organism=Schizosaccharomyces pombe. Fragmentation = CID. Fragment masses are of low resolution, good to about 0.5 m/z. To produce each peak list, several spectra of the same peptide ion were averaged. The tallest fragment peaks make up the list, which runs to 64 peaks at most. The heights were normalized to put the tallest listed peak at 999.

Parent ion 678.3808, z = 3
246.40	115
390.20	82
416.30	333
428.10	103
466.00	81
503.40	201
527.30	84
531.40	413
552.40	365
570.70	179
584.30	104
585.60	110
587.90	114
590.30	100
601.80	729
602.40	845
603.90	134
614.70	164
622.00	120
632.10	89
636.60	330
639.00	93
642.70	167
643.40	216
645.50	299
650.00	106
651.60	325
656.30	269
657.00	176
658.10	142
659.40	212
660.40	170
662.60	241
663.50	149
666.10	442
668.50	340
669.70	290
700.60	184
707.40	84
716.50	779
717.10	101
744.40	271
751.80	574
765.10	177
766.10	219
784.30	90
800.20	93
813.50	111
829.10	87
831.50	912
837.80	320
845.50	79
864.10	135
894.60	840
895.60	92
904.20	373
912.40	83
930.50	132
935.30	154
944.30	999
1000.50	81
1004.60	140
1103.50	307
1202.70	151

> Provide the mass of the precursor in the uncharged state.
Mass (neutral) 2032.121 Da, computed as (m/z − 1.00728) × 3.

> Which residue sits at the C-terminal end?
Lysine, i.e. K.

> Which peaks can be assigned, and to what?
390.20 -> b3, 416.30 -> y4, 466.00 -> y10(2+), 503.40 -> b4, 531.40 -> y5, 552.40 -> b10(2+), 590.30 -> b5, 601.80 -> b11(2+), 602.40 -> y6, 636.60 -> b12-H2O(2+), 645.50 -> b12(2+), 707.40 -> b14-H2O(2+), 716.50 -> b14(2+), 744.40 -> y8, 751.80 -> b15(2+), 766.10 -> y16(2+), 813.50 -> y9-H2O or y17-H2O(2+), 829.10 -> b17-H2O(2+), 831.50 -> y9, 837.80 -> b17(2+), 894.60 -> b18(2+), 904.20 -> y18(2+), 930.50 -> y10, 944.30 -> b19(2+), 1004.60 -> b9, 1103.50 -> b10, 1202.70 -> b11

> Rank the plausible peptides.
LIYISQGTQVVSAAADGLVK (99%)

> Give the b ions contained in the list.
b3, b4, b5, b9, b10, b11, b12, b14, b15, b17, b18 and b19.

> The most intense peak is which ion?
What appears at m/z 944.30 is b19(2+), namely the first 19 residues (LIYISQGTQVVSAAADGLV), charge 2+.

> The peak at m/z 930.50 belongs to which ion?
The identity of the m/z 930.50 peak is y10: the last 10 residues (VSAAADGLVK), charge 1+.

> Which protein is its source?
Probable U3 small nucleolar RNA-associated protein 13 (utp13, Q9USN3), residues 555 to 574.